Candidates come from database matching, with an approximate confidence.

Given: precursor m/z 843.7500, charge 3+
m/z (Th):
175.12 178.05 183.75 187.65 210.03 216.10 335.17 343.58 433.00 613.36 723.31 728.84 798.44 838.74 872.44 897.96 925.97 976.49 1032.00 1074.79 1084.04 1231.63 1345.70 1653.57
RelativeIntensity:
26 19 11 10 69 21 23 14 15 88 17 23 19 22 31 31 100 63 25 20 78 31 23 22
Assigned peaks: 925.97: y16++, 613.36: y5, 1084.04: y19++, 976.49: y17++, 1231.63: y10, 175.12: y1, 1032.00: y18-NH3++, 216.10: b3
Matches: {"TGGFSQTGPTLHNPYKDDPILDR": "good"}
Elemental formula: C111H169N31O37; Share of listed intensity explained: 54%; Backbone bonds with an ion: 7 of 22; Species: Caenorhabditis elegans; Observed mass: 2528.228 Da

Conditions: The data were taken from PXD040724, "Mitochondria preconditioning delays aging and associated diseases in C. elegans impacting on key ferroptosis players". Organism: Caenorhabditis elegans. Sample details: material: whole worms; extract: tryptic digest of worm lysate. Protease for the digest: trypsin. Instrument used: Q Exactive.